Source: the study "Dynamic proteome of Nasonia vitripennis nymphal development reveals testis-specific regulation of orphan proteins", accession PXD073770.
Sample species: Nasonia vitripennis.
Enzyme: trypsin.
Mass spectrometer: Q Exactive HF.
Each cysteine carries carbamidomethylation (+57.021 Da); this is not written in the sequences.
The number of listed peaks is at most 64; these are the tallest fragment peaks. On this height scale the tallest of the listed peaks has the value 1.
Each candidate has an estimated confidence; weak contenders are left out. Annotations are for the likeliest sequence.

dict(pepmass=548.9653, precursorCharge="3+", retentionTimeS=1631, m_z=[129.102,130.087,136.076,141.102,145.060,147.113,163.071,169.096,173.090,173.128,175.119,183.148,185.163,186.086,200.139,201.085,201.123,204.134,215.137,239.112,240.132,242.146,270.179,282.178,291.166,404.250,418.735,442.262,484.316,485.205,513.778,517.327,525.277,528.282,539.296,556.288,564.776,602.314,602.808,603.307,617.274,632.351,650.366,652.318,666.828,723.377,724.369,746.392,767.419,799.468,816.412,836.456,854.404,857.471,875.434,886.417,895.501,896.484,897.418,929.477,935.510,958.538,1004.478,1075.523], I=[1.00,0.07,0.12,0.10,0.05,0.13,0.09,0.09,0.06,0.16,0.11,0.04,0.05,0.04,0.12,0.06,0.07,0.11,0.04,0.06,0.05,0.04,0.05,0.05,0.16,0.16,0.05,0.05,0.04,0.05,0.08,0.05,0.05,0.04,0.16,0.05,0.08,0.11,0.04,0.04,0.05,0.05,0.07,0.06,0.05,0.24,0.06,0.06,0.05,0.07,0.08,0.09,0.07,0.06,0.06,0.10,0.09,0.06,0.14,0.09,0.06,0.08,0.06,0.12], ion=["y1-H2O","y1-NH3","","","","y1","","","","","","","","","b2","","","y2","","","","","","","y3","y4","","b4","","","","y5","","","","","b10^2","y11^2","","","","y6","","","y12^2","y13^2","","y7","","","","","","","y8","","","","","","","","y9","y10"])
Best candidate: AKLEKAEENDILSGK
Confidence: very strong, 99%
Runners-up: none in contention
Elemental formula: C70H121N19O26
Precursor error: +0.6 ppm
Intensity explained: 45%
Cleavages seen: 13 of 14
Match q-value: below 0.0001
Taxon: Nasonia vitripennis
Residues the ladder does not order: A1-K2